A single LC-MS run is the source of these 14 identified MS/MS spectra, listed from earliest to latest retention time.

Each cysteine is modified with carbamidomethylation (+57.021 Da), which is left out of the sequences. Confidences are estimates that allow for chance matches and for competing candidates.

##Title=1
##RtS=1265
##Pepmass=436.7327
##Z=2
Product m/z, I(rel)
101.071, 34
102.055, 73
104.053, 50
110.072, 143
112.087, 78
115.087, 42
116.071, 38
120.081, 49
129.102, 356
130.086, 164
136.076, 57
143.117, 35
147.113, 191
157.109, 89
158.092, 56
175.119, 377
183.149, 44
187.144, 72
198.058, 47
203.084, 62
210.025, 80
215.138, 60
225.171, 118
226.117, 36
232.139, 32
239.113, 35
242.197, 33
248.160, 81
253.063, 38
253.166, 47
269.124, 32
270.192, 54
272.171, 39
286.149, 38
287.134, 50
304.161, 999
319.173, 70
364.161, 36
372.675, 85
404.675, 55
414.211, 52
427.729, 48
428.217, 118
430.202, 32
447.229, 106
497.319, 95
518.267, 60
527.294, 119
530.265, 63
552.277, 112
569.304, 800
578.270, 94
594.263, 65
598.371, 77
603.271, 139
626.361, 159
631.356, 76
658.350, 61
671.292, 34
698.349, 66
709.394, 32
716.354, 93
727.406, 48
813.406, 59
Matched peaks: 175.119 -> y_1, 304.161 -> y_2, 603.271 -> y_5, 716.354 -> y_6, 270.192 -> b_2, 569.304 -> b_5, 698.349 -> b_6, 157.109 -> y_1-H2O, 158.092 -> y_1-NH3, 286.149 -> y_2-H2O, 287.134 -> y_2-NH3, 253.166 -> b_2-NH3, 552.277 -> b_5-NH3, 242.197 -> a_2, 427.729 -> parent-H2O++, 428.217 -> parent-NH3++, 102.055 -> immonium E, 112.087 -> immonium R-NH3
Proposed sequence: RLPSDER (prob. 0.95)
Measured neutral mass: 871.451 Da
Apparently also in the isolation window: RQELVTK [z=2] - 147.113 -> y_1, 248.160 -> y_2, 414.211 -> b_3, 527.294 -> b_4, 626.361 -> b_5, 727.406 -> b_6

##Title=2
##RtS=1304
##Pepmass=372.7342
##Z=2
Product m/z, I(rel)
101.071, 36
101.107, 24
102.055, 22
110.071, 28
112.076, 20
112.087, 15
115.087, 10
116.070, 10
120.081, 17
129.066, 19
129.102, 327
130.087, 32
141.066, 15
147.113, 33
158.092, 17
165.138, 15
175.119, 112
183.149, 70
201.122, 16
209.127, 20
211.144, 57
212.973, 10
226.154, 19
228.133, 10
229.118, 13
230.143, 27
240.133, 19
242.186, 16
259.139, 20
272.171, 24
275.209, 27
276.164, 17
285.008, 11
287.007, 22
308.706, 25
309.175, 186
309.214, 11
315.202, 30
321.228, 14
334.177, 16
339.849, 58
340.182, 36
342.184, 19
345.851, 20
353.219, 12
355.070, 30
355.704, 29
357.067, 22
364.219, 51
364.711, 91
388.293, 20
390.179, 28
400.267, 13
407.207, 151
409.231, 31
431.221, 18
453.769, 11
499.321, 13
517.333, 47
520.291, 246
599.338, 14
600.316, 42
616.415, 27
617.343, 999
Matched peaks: 147.113 -> y_1, 275.209 -> y_2, 388.293 -> y_3, 517.333 -> y_4, 616.415 -> y_5, 308.706 -> y_5++, 129.066 -> b_2, 228.133 -> b_3, 129.102 -> y_1-H2O, 130.087 -> y_1-NH3, 499.321 -> y_4-H2O, 101.071 -> a_2, 364.219 -> parent-NH3++, 101.107 -> immonium K, 102.055 -> immonium E
Proposed sequence: GAVELKK (prob. 0.90)
Source protein: Golgi membrane protein 1 (Golm1, Q91XA2)
Measured neutral mass: 743.454 Da

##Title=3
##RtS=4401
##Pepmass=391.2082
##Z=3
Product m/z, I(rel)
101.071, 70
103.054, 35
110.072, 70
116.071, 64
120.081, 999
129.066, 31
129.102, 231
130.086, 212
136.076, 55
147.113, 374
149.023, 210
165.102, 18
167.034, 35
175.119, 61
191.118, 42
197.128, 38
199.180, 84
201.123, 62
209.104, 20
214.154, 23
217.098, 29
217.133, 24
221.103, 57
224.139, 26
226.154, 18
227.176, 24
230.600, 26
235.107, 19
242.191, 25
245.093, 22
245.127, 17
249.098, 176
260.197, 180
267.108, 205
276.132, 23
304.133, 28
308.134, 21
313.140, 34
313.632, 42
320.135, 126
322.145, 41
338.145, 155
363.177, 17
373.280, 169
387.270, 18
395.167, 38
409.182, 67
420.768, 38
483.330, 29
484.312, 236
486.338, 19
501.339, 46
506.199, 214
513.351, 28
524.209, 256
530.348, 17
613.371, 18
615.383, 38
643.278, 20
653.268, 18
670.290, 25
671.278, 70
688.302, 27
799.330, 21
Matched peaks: 147.113 -> y_1, 260.197 -> y_2, 373.280 -> y_3, 501.339 -> y_4, 267.108 -> b_2, 338.145 -> b_3, 409.182 -> b_4, 524.209 -> b_5, 671.278 -> b_6, 799.330 -> b_7, 129.102 -> y_1-H2O, 130.086 -> y_1-NH3, 483.330 -> y_4-H2O, 484.312 -> y_4-NH3, 249.098 -> b_2-H2O, 320.135 -> b_3-H2O, 506.199 -> b_5-H2O, 653.268 -> b_6-H2O, 643.278 -> a_6, 199.180 -> internal LL-CO, 209.104 -> internal HA, 227.176 -> internal LL, 276.132 -> internal FQ, 395.167 -> internal HAAD, 101.071 -> immonium Q, 110.072 -> immonium H, 120.081 -> immonium F
Proposed sequence: EHAADFQLLK (prob. 0.99)
Source protein: Melanoma inhibitory activity protein 2 (Mia2, Q91ZV0)
Measured neutral mass: 1170.603 Da

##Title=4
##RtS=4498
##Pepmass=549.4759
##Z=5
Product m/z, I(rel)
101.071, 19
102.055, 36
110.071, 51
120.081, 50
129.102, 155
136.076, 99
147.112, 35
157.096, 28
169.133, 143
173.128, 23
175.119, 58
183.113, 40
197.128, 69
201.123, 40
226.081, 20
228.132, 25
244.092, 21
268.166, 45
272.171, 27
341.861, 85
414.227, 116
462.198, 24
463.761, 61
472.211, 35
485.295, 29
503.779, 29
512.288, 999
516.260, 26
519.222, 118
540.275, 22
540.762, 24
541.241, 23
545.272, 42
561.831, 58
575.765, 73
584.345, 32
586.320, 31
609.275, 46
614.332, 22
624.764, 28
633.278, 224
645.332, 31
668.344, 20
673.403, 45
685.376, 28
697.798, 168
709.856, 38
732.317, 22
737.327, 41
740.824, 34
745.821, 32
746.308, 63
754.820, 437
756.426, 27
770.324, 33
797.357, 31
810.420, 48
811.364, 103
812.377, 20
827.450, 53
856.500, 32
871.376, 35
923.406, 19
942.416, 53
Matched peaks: 175.119 -> y_1, 272.171 -> y_2, 485.295 -> y_4, 614.332 -> y_5, 685.376 -> y_6, 827.450 -> y_8, 414.227 -> y_8++, 463.761 -> y_9++, 512.288 -> y_10++, 341.861 -> y_10+++, 472.211 -> b_4, 609.275 -> b_5, 737.327 -> b_6, 923.406 -> b_8, 462.198 -> b_8++, 519.222 -> b_9++, 575.765 -> b_10++, 633.278 -> b_11++, 697.798 -> b_12++, 754.820 -> b_13++, 811.364 -> b_14++, 541.241 -> b_14+++, 668.344 -> y_6-NH3, 810.420 -> y_8-NH3, 503.779 -> y_10-NH3++, 624.764 -> b_11-NH3++, 745.821 -> b_13-H2O++, 746.308 -> b_13-NH3++, 169.133 -> internal VP-CO, 197.128 -> internal VP, 226.081 -> internal EN-H2O, 228.132 -> internal NL, 244.092 -> internal EN, 268.166 -> internal PVA, 101.071 -> immonium Q, 102.055 -> immonium E, 110.071 -> immonium H
Proposed sequence: AREDHQGENLDENLVPVAAAEGRPR (prob. 0.99)
Source protein: E3 ubiquitin-protein ligase AMFR (Amfr, Q9R049)
Measured neutral mass: 2742.343 Da

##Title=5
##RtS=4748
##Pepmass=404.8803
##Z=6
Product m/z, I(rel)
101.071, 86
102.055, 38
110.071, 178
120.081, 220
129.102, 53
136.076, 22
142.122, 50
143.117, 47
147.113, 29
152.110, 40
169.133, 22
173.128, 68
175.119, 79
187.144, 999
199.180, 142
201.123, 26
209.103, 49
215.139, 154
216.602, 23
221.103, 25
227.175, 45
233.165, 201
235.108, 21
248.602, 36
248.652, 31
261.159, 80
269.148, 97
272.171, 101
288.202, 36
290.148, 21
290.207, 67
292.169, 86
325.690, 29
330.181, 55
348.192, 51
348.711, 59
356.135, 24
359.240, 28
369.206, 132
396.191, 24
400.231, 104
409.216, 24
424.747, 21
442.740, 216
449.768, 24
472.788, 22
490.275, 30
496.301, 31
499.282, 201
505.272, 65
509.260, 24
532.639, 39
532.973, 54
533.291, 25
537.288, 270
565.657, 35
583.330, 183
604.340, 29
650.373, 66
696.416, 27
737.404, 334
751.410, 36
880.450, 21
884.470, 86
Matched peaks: 147.113 -> y_1, 152.110 -> y_2++, 505.272 -> y_4, 604.340 -> y_5, 751.410 -> y_6, 880.450 -> y_7, 509.260 -> y_8++, 532.639 -> y_13+++, 565.657 -> y_14+++, 209.103 -> b_2, 356.135 -> b_3, 129.102 -> y_1-H2O, 400.231 -> y_3-H2O, 102.055 -> immonium E, 110.071 -> immonium H, 120.081 -> immonium F, 532.973 -> y_13+++ M+1
Proposed sequence: AHM(+15.99)EGSTVVRPLLHEFVSDRK (prob. 0.99)
Source protein: Sucrase-isomaltase, intestinal (Mgam, A0A571BF69)
Measured neutral mass: 2423.238 Da
Apparently also in the isolation window: TIIFSIHQPR [z=3] - 175.119 -> y_1, 215.139 -> b_2, 272.171 -> y_2, 537.288 -> y_4, 650.373 -> y_5, 737.404 -> y_6, 884.470 -> y_7

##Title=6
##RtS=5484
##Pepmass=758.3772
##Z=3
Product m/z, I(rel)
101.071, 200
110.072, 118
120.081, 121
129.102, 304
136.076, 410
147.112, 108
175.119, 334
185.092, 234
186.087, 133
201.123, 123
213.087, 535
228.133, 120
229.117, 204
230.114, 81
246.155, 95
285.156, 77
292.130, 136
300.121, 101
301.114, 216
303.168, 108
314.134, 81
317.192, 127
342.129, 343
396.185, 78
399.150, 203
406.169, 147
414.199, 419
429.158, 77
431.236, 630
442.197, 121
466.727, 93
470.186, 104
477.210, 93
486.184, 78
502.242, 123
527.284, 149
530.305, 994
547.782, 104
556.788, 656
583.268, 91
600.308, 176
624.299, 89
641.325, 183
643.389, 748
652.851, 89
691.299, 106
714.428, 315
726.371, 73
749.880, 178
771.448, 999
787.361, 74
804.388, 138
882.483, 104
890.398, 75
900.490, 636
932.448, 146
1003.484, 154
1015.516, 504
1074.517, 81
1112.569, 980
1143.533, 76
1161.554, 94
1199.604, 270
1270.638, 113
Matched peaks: 175.119 -> y_1, 246.155 -> y_2, 317.192 -> y_3, 431.236 -> y_4, 530.305 -> y_5, 643.389 -> y_6, 714.428 -> y_7, 771.448 -> y_8, 900.490 -> y_9, 1015.516 -> y_10, 1112.569 -> y_11, 556.788 -> y_11++, 1199.604 -> y_12, 600.308 -> y_12++, 1270.638 -> y_13, 229.117 -> b_2, 414.199 -> b_4, 527.284 -> b_5, 641.325 -> b_6, 804.388 -> b_7, 932.448 -> b_8, 1003.484 -> b_9, 1074.517 -> b_10, 1161.554 -> b_11, 882.483 -> y_9-H2O, 547.782 -> y_11-H2O++, 726.371 -> y_15-H2O++, 396.185 -> b_4-H2O, 624.299 -> b_6-NH3, 787.361 -> b_7-NH3, 1143.533 -> b_11-H2O, 201.123 -> a_2, 185.092 -> internal SP, 186.087 -> internal GQ, 213.087 -> internal PD, 228.133 -> internal IN, 230.114 -> internal AAS, 285.156 -> internal VNA, 292.130 -> internal YQ, 300.121 -> internal SPD, 301.114 -> internal DGQ, 342.129 -> internal PDE, 399.150 -> internal PDEG, 406.169 -> internal NYQ, 429.158 -> internal SPDE, 470.186 -> internal PDEGA, 477.210 -> internal NYQA, 583.268 -> internal PDEGAL, 101.071 -> immonium Q, 136.076 -> immonium Y
Proposed sequence: IDGQINYQAASPDEGALVNAAR (prob. 0.99)
Source protein: Phospholipid-transporting ATPase IC (Atp8b1, Q148W0)
Measured neutral mass: 2272.110 Da

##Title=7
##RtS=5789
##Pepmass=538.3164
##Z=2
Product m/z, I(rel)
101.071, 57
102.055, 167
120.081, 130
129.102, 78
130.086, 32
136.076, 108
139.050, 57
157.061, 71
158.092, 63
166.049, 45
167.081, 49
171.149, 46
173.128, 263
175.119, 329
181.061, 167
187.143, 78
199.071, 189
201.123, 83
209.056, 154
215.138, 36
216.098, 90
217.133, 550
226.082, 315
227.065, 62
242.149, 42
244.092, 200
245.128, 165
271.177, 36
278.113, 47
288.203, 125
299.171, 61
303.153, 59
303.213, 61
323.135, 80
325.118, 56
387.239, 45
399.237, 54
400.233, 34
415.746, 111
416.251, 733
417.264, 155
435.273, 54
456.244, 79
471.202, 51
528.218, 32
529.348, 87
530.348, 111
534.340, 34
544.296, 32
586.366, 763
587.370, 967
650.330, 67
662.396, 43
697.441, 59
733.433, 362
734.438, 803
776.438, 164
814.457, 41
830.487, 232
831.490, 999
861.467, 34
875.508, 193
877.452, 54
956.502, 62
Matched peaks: 175.119 -> y_1, 288.203 -> y_2, 435.273 -> y_3, 534.340 -> y_4, 662.396 -> y_5, 776.438 -> y_6, 875.508 -> y_7, 201.123 -> b_2, 158.092 -> y_1-NH3, 271.177 -> y_2-NH3, 417.264 -> y_3-H2O, 173.128 -> a_2, 101.071 -> immonium Q, 120.081 -> immonium F
Proposed sequence: SIVNQVFLR (prob. 0.90)
Source protein: E3 ubiquitin-protein ligase RNFT1 (Rnft1, Q9DCN7)
Measured neutral mass: 1074.618 Da
Apparently also in the isolation window: ENPFGIQIR [z=2] - 244.092 -> b_2, 529.348 -> y_4, 586.366 -> y_5, 733.433 -> y_6, 830.487 -> y_7

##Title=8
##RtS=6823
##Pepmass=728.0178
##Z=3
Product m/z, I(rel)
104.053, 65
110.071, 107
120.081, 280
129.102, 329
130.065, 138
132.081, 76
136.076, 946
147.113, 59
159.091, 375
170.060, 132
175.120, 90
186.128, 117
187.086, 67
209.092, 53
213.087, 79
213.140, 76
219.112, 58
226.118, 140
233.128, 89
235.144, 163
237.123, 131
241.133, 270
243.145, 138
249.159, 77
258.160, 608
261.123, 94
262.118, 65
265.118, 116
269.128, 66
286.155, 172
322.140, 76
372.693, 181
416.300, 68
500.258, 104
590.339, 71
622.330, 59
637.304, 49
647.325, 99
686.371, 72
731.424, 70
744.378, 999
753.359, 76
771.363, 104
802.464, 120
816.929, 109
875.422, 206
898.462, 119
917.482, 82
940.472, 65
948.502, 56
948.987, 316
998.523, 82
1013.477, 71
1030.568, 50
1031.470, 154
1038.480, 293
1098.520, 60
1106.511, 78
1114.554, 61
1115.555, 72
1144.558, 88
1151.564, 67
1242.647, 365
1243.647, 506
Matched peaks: 175.120 -> y_1, 500.258 -> y_5, 647.325 -> y_6, 744.378 -> y_7, 372.693 -> y_7++, 875.422 -> y_8, 1038.480 -> y_9, 1151.564 -> y_10, 771.363 -> b_7, 1031.470 -> b_9, 1144.558 -> b_10, 1013.477 -> b_9-H2O, 104.053 -> immonium M, 120.081 -> immonium F, 136.076 -> immonium Y
Proposed sequence: ENKGNIDPYIYMPFGNGPR (prob. 0.90)
Measured neutral mass: 2181.032 Da

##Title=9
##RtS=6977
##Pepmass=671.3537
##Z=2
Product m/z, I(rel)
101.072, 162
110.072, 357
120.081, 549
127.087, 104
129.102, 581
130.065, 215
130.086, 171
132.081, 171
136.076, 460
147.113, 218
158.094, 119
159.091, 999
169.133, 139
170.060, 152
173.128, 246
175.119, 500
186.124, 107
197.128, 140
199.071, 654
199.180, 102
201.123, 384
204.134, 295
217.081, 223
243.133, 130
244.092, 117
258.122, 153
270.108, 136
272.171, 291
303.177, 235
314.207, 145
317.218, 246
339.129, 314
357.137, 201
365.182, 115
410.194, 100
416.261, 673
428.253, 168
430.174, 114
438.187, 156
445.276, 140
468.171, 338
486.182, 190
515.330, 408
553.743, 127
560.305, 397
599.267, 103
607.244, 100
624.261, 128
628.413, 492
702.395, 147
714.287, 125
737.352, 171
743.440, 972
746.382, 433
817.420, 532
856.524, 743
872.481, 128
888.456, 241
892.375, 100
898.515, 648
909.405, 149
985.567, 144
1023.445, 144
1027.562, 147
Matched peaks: 175.119 -> y_1, 303.177 -> y_2, 416.261 -> y_3, 515.330 -> y_4, 628.413 -> y_5, 743.440 -> y_6, 856.524 -> y_7, 985.567 -> y_8, 199.071 -> b_2, 270.108 -> b_3, 357.137 -> b_4, 486.182 -> b_5, 599.267 -> b_6, 714.287 -> b_7, 158.094 -> y_1-NH3, 339.129 -> b_4-H2O, 468.171 -> b_5-H2O, 101.072 -> immonium Q
Proposed sequence: (-17.03)-QSASELDLVLQR (prob. 0.99)
Source protein: Vesicle transport protein USE1 (Use1, Q9CQ56)
Measured neutral mass: 1340.693 Da
Apparently also in the isolation window: WGGHWLGDNTAAWDQLGK [z=3] - 147.113 -> y_1, 204.134 -> y_2, 317.218 -> y_3, 438.187 -> b_4, 445.276 -> y_4, 560.305 -> y_5, 737.352 -> b_6, 746.382 -> y_6, 817.420 -> y_7, 888.456 -> y_8, 1023.445 -> b_9

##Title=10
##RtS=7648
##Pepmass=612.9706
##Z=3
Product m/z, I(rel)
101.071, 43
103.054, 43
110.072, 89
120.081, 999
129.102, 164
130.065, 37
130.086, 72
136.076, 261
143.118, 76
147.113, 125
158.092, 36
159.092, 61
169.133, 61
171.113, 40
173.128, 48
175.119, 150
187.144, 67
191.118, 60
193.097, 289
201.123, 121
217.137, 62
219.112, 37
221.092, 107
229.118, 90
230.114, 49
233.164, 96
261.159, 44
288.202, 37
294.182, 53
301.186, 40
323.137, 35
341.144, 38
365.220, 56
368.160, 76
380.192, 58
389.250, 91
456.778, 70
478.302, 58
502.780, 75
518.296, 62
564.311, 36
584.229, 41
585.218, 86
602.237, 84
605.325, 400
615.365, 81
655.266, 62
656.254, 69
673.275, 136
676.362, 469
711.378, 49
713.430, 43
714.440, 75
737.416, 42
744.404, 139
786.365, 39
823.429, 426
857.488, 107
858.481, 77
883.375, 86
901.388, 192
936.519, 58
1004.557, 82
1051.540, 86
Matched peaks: 175.119 -> y_1, 288.202 -> y_2, 389.250 -> y_3, 518.296 -> y_4, 605.325 -> y_5, 676.362 -> y_6, 823.429 -> y_7, 936.519 -> y_8, 1051.540 -> y_9, 602.237 -> b_5, 673.275 -> b_6, 786.365 -> b_7, 901.388 -> b_8, 158.092 -> y_1-NH3, 341.144 -> b_3-H2O, 584.229 -> b_5-H2O, 585.218 -> b_5-NH3, 655.266 -> b_6-H2O, 656.254 -> b_6-NH3, 883.375 -> b_8-H2O, 101.071 -> a_1, 230.114 -> a_2, 191.118 -> internal FA-CO, 201.123 -> internal LD-CO, 219.112 -> internal FA, 229.118 -> internal LD, 233.164 -> internal IF-CO, 261.159 -> internal IF, 120.081 -> immonium F
Proposed sequence: QETQDALDIFASETLR (prob. 0.99)
Source protein: Phospholipid-transporting ATPase IC (Atp8b1, Q148W0)
Measured neutral mass: 1835.890 Da

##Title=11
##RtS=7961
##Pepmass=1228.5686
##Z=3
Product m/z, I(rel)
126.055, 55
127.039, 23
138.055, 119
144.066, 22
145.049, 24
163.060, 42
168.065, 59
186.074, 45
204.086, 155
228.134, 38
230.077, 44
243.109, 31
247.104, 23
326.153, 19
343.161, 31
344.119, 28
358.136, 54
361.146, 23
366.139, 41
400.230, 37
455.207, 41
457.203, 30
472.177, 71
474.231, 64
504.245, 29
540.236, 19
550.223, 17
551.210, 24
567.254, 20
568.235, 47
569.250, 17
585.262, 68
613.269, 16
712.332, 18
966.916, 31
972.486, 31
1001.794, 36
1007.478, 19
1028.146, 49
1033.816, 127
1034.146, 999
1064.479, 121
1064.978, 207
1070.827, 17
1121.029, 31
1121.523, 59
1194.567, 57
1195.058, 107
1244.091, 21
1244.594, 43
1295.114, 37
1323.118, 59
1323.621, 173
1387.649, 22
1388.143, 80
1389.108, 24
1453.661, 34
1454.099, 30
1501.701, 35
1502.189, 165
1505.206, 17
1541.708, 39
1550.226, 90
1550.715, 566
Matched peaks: 400.230 -> y_4, 1007.478 -> y_9, 504.245 -> y_9++, 1064.479 -> y_18++, 1121.029 -> y_19++, 1194.567 -> y_20++, 1244.091 -> y_21++, 1323.118 -> y_23++, 1387.649 -> y_24++, 1501.701 -> y_26++, 1550.226 -> y_27++, 228.134 -> b_2, 343.161 -> b_3, 457.203 -> b_5, 585.262 -> b_6, 1541.708 -> y_27-NH3++, 567.254 -> b_6-H2O, 568.235 -> b_6-NH3, 1064.978 -> y_18++ M+1, 1121.523 -> y_19++ M+1, 1195.058 -> y_20++ M+1, 1244.594 -> y_21++ M+1, 1323.621 -> y_23++ M+1
Proposed sequence: INDGGQPPMEGTVFLPVTFCQCVEGSCFRPAGR (prob. 0.90)
Source protein: Cadherin-17 (Cdh17, Q9R100)
Measured neutral mass: 3682.684 Da

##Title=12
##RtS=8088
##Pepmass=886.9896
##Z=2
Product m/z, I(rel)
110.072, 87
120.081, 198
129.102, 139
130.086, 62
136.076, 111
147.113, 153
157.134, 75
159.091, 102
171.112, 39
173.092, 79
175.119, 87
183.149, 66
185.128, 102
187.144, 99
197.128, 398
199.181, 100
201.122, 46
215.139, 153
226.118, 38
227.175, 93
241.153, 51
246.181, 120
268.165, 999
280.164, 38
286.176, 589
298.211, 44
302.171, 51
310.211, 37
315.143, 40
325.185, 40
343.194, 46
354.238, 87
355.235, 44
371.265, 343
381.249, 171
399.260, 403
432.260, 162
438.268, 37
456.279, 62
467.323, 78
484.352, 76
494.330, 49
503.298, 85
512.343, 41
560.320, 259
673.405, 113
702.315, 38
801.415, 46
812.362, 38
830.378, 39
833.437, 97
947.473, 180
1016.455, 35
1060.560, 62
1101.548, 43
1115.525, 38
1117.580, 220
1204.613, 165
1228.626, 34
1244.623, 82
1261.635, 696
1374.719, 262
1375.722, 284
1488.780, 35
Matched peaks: 147.113 -> y_1, 246.181 -> y_2, 432.260 -> y_3, 503.298 -> y_4, 560.320 -> y_5, 673.405 -> y_6, 833.437 -> y_7, 947.473 -> y_8, 1060.560 -> y_9, 1117.580 -> y_10, 1204.613 -> y_11, 1261.635 -> y_12, 1374.719 -> y_13, 215.139 -> b_2, 286.176 -> b_3, 399.260 -> b_4, 512.343 -> b_5, 129.102 -> y_1-H2O, 130.086 -> y_1-NH3, 197.128 -> b_2-H2O, 268.165 -> b_3-H2O, 381.249 -> b_4-H2O, 494.330 -> b_5-H2O, 187.144 -> a_2, 371.265 -> a_4, 484.352 -> a_5, 157.134 -> internal AL-CO, 171.112 -> internal LG, 173.092 -> internal TA, 185.128 -> internal AL, 199.181 -> internal LL-CO, 227.175 -> internal LL, 298.211 -> internal ALL, 315.143 -> internal GAW, 355.235 -> internal ALLG, 159.091 -> immonium W, 1375.722 -> y_13 M+1
Proposed sequence: LTALLGSGLNCLGAWVK (prob. 0.99)
Source protein: Choline/ethanolamine transporter FLVCR1 (Flvcr1, B2RXV4)
Measured neutral mass: 1771.965 Da

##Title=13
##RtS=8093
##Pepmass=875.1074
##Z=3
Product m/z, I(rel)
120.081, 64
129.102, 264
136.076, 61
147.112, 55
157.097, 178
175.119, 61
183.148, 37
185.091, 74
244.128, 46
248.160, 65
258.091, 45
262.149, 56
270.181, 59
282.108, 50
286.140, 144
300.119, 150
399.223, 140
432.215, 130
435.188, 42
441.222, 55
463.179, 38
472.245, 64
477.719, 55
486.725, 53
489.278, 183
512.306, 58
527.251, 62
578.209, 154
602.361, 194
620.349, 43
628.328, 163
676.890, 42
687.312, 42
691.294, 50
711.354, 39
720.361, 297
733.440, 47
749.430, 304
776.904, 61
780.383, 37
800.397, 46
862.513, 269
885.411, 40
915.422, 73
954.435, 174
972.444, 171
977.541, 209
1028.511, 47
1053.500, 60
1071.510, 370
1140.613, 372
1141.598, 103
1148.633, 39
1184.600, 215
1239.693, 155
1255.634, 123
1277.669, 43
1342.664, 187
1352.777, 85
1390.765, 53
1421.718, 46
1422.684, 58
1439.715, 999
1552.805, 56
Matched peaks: 175.119 -> y_1, 262.149 -> y_2, 489.278 -> y_4, 602.361 -> y_5, 749.430 -> y_6, 862.513 -> y_7, 977.541 -> y_8, 1140.613 -> y_9, 1255.634 -> y_10, 1342.664 -> y_11, 1439.715 -> y_12, 720.361 -> y_12++, 1552.805 -> y_13, 776.904 -> y_13++, 157.097 -> b_2, 270.181 -> b_3, 628.328 -> b_6, 885.411 -> b_8, 972.444 -> b_9, 486.725 -> b_9++, 1071.510 -> b_10, 1184.600 -> b_11, 1422.684 -> y_12-NH3, 711.354 -> y_12-H2O++, 954.435 -> b_9-H2O, 477.719 -> b_9-H2O++, 1053.500 -> b_10-H2O, 527.251 -> b_10-H2O++, 129.102 -> a_2, 185.091 -> internal PS, 244.128 -> internal DK, 258.091 -> internal PC, 282.108 -> internal PSD-H2O, 300.119 -> internal PSD, 463.179 -> internal PSDY, 578.209 -> internal PSDYD, 691.294 -> internal PSDYDL, 120.081 -> immonium F, 136.076 -> immonium Y
Proposed sequence: GVLDKDPCSVLPSDYDLFINLSR (prob. 0.99)
Source protein: ADP-ribosyl cyclase/cyclic ADP-ribose hydrolase 2 (Bst1, Q64277)
Measured neutral mass: 2622.300 Da
Apparently also in the isolation window: GDILLVSDHVVELLTK [z=2] - 147.112 -> y_1, 248.160 -> y_2, 286.140 -> b_3, 399.223 -> b_4, 512.306 -> b_5, 1148.633 -> b_11, 1239.693 -> y_11, 1277.669 -> b_12, 1352.777 -> y_12, 1390.765 -> b_13

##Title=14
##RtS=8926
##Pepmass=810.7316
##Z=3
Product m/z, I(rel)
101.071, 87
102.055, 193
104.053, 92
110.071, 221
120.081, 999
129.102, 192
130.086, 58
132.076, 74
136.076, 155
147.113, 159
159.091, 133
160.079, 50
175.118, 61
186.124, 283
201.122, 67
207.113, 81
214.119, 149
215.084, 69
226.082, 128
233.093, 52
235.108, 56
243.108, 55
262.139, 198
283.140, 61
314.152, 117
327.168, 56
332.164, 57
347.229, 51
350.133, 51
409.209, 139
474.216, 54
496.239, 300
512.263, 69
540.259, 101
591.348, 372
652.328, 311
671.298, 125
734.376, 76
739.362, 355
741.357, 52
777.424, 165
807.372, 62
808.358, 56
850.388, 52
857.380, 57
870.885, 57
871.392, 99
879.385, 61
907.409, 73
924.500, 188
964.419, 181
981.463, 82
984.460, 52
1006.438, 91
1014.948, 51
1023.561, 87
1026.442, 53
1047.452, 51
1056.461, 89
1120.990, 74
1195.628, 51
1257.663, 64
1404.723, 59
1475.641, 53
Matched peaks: 147.113 -> y_1, 347.229 -> y_3, 591.348 -> y_5, 777.424 -> y_6, 924.500 -> y_7, 1023.561 -> y_8, 1257.663 -> y_10, 1404.723 -> y_11, 214.119 -> b_2, 808.358 -> b_7, 879.385 -> b_8, 1026.442 -> b_9, 129.102 -> y_1-H2O, 130.086 -> y_1-NH3, 283.140 -> b_3-H2O, 186.124 -> a_2, 201.122 -> internal SL, 207.113 -> internal FS-CO, 235.108 -> internal FS, 101.071 -> immonium Q, 120.081 -> immonium F, 136.076 -> immonium Y, 159.091 -> immonium W
Proposed sequence: NVSYTDQAFFSFVFWPFSLK (prob. 0.99)
Source protein: Acetyl-coenzyme A transporter 1 (Slc33a1, Q99J27)
Measured neutral mass: 2429.173 Da
Apparently also in the isolation window: MTVAHMWFDNQIHEADTTENQSGVSFDK [z=4] - 233.093 -> b_2, 262.139 -> y_2, 332.164 -> b_3, 409.209 -> y_3, 496.239 -> y_4, 540.259 -> b_5, 652.328 -> y_6, 671.298 -> b_6, 739.362 -> y_7, 857.380 -> b_7, 981.463 -> y_9

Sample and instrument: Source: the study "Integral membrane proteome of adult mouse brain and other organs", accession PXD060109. Organism of origin: Mus musculus. The digest was prepared with trypsin.